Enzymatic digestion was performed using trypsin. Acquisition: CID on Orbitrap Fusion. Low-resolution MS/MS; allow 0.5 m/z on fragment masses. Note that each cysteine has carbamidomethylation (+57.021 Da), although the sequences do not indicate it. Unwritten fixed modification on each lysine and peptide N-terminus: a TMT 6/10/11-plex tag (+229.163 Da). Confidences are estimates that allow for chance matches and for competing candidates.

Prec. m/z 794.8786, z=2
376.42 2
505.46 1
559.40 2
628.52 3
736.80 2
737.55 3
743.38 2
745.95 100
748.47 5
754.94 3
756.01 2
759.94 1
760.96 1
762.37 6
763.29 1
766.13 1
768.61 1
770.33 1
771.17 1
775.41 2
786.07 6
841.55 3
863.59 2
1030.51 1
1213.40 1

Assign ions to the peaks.
ion	m/z
y1	376.42
y4	748.47
b3	559.40
b5	841.55
b4-H3PO4	628.52
b5-H3PO4	743.38
p-H3PO4++	745.95
p-H2O++	786.07

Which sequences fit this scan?
SLES(ph)DNEEK
ID confidence: secure
Competing matches: none close

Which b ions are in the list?
b3 and b5.

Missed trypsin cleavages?
No, none.

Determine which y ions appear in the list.
y1 and y4.

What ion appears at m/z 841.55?
It is b5 at m/z 841.55: the first 5 residues (SLESD), charge 1+.